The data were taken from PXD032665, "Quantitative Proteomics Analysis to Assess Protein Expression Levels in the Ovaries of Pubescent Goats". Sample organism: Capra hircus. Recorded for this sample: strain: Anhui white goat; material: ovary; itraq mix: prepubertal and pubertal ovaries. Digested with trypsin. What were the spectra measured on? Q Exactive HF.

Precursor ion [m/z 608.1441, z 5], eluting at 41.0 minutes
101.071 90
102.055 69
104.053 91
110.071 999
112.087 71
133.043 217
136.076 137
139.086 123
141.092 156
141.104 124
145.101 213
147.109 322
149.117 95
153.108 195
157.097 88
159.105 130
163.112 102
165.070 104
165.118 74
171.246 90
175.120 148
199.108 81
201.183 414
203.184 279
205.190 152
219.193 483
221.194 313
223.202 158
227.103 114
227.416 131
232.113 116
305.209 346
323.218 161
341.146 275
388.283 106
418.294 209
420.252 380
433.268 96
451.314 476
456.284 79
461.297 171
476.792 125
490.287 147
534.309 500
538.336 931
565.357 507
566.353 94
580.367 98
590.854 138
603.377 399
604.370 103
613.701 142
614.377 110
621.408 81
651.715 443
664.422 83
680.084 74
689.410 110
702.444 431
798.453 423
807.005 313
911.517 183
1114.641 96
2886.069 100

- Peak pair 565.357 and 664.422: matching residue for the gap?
  A residue mass of 99.068, that of valine (V), matches the observed gap of 99.065.

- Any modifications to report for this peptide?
  Yes, it bears an iTRAQ 8-plex tag on the N-terminus, an iTRAQ 8-plex tag on K9, oxidation on M14, carbamidomethylation on C15 and an iTRAQ 8-plex tag on K18.

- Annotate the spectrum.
  451.31 (y1); 565.36 (y2); 664.42 (y3); 433.27 (b1); 490.29 (b2); 603.38 (b3); 702.44 (b4); 420.25 (b5++); 476.79 (b6++); 534.31 (b7++); 590.85 (b8++); 807.01 (b9++); 538.34 (b9+++); 613.70 (b11+++); 651.72 (b12+++); 689.41 (b13+++); 199.11 (int PE-CO); 227.10 (int PE); 341.15 (int PEN); 101.07 (imm(Q)); 102.06 (imm(E)); 104.05 (imm(M)); 110.07 (imm(H)); 133.04 (imm(C(cam))); 305.21 (tag ion)

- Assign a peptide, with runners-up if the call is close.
  #1 (+304.21)-QGIVHLDLK(+304.21)PENIM(+15.99)C(+57.02)VNK(+304.21): near certain

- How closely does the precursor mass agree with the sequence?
  The m/z calculates to 608.1478, so the error is -6.1 ppm.

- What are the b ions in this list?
  b1, b2, b3, b4, b5, b6, b7, b8, b9, b11, b12 and b13.